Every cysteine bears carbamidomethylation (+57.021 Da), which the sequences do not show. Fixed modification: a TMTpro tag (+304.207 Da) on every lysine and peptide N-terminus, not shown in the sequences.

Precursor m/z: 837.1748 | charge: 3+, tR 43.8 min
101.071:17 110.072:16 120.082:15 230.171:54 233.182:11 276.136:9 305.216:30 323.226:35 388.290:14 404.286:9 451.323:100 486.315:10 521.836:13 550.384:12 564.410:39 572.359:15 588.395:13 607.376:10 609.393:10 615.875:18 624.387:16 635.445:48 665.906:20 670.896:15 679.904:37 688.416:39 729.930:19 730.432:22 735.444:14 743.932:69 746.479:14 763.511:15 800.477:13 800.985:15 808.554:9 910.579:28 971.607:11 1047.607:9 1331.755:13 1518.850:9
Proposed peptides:
1) KAYATSQQIFQAIK	99%
PTMs: only the fixed ones | Calculated monoisotopic mass: 2508.4886 Da | Precursor error: +5.6 ppm | Matched intensity: 60% | Bonds covered: 12 of 13 | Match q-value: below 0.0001 | Protein's organism: Mus musculus | Residues whose order the peaks leave open: K1-A2
Peak assignments:
m/z 451.323: y1
m/z 743.932: b8 2+
m/z 635.445: y3
m/z 564.410: y2
m/z 679.904: b7 2+
m/z 305.216: intact tag
m/z 910.579: y5
m/z 615.875: b6 2+
m/z 101.071: Imm-Q
m/z 120.082: Imm-F
m/z 670.896: b7-H2O 2+
m/z 763.511: y4
m/z 572.359: b5 2+
m/z 800.985: b9 2+ 13C
m/z 746.479: y4-NH3
m/z 521.836: b4 2+
m/z 800.477: b9 2+
m/z 486.315: b3 2+
m/z 276.136: int(FQ)
m/z 808.554: b2

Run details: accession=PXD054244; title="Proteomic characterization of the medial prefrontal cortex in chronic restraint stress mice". Sample: Mus musculus. The sample: material: medial prefrontal cortex. The digesting enzyme was trypsin. Instrument: Orbitrap Fusion Lumos.